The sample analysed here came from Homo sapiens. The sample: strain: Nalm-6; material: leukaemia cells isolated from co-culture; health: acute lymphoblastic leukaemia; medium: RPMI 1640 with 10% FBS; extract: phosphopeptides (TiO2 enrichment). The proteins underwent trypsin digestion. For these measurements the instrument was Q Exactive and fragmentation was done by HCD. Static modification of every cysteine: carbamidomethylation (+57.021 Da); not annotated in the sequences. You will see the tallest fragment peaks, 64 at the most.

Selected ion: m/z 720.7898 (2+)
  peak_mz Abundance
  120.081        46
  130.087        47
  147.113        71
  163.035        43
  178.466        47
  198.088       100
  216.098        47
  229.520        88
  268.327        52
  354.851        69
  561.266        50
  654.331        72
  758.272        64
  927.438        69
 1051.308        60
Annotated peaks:
120.08: immonium F
130.09: y1-17
147.11: y1
198.09: b3-98
216.10: AGS internal
654.33: y5
927.44: y7
Proposed sequence: S(ph)AGSMCITQFMK
Estimated probability: 85%
Modifications: phosphorylation on S1
Elemental formula: C56H94N15O21PS3
Intensity explained: 49%
Order taken from the database: S1-M5, C6-I7, T8-M11